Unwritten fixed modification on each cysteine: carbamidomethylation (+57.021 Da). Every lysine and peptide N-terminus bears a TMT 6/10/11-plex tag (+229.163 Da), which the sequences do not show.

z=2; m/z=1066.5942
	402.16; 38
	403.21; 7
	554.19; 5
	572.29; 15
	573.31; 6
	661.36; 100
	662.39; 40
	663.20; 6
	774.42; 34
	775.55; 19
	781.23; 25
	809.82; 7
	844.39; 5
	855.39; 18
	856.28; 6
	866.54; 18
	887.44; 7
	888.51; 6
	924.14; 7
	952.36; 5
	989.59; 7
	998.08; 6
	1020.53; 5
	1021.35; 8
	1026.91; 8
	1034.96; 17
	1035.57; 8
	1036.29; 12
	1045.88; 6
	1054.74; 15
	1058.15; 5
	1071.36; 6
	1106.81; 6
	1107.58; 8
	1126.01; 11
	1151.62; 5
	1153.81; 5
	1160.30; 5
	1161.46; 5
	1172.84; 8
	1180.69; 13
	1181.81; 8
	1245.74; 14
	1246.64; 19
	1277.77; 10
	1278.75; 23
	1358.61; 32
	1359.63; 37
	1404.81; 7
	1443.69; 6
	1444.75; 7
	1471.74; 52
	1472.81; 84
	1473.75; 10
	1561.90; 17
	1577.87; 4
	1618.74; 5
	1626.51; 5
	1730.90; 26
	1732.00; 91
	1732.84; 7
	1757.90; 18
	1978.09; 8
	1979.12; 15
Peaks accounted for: b2 at 402.16, b2 isotope at 403.21, b4-18 at 554.19, b4 at 572.29, b4 isotope at 573.31, y4 at 661.36, y4 isotope at 662.39, y5 at 774.42, y5 isotope at 775.55, y13^2+ or b6-17 at 781.23, b7 at 855.39, b7 isotope at 856.28, y6 at 887.44, b8 at 952.36, y9 at 1180.69, y9 isotope at 1181.81, b11 at 1245.74, y10 at 1277.77, b12 at 1358.61, a13 at 1443.69, b13 at 1471.74, y15 at 1730.90
Peptide matches:
1. GDP(ox)GP(ox)P(ox)GPPPVILPGMK | 0.75
2. something else | 0.25
Neutral mass: 2131.174 Da

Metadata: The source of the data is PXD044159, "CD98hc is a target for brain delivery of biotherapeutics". The biological material was derived from Homo sapiens. Digestion was done with trypsin. Instrument used: Orbitrap Fusion. Fragmentation used: CID. Low-resolution MS/MS; allow 0.5 m/z on fragment masses.